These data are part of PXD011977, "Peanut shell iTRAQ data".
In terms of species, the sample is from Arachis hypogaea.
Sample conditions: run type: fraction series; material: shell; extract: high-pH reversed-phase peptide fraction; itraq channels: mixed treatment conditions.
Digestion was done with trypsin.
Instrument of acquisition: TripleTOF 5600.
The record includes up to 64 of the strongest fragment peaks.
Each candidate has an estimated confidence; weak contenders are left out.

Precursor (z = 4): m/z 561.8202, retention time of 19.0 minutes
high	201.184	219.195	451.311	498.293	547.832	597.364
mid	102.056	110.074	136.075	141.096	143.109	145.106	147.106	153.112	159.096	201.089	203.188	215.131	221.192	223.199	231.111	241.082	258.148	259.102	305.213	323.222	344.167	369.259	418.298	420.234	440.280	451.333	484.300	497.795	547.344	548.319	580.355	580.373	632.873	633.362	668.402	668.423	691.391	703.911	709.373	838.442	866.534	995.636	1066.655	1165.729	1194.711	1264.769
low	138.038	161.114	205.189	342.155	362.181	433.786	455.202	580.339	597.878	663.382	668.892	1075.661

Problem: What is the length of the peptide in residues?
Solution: 12 residues long.

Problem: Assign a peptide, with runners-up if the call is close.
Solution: (itraq8)-K(itraq8)EEVVAAAEEEK(itraq8)
How sure: secure

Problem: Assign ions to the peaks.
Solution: 451.311 = y1 +K(itraq8), 580.355 = y2 +E, 838.442 = y4 +EE, 369.259 = b1^2 +(itraq8)-K(itraq8), 866.534 = b2 +E, 433.786 = b2^2, 498.293 = b3^2 +E, 547.832 = b4^2 +V, 597.364 = b5^2 +V, 1264.769 = b6 +A, 632.873 = b6^2, 668.402 = b7^2 +A, 703.911 = b8^2 +A, 691.391 = y3-18

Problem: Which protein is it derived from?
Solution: Patellin-3 (Ahy_A03g015856, A0A445E1H1), residues 177 to 188.

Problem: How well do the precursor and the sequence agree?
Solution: m/z (calc) = 561.8267; error = -11.6 ppm.

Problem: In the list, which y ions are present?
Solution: y1, y2 and y4.